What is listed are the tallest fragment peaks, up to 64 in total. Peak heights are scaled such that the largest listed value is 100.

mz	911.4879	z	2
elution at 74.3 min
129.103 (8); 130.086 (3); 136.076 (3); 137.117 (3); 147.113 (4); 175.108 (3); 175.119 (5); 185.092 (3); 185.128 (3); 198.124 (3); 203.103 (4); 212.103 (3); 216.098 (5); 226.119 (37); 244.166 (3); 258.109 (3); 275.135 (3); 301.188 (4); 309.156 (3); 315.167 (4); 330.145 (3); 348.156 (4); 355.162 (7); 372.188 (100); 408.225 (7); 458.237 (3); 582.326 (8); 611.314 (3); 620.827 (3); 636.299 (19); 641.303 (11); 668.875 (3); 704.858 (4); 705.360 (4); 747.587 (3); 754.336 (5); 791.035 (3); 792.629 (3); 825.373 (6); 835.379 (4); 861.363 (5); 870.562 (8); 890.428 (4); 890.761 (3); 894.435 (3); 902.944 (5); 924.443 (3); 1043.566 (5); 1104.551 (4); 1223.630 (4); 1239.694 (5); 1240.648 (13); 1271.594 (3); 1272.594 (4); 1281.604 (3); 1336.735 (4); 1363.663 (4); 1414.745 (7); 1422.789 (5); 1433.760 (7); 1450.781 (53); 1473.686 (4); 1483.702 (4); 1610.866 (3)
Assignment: NPPVPQLHQTQPIPQQ
Match confidence: fair
Observed mass: 1820.961 Da
Labelled peaks: internal PQ-CO 198.124 | b2 212.103 | internal PQ 226.119 | y2-NH3 258.109 | y2 275.135 | b3 309.156 | y3-NH3 355.162 | y3 372.188 | b4 408.225 | y5 582.326 | b11^2 620.827 | b11 1240.648 | y12 1414.745 | a13 1422.789 | b13-NH3 1433.760 | b13 1450.781 | y14 1610.866

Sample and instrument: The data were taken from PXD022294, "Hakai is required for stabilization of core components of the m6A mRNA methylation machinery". The specimen is from Drosophila melanogaster. Recorded for this sample: strain: S2R+; material: cells; silac mix: Hakai knockdown (heavy) vs lacZ control knockdown (light), forward. The protein sample was treated with trypsin for digestion. Acquisition: HCD on Q Exactive Plus.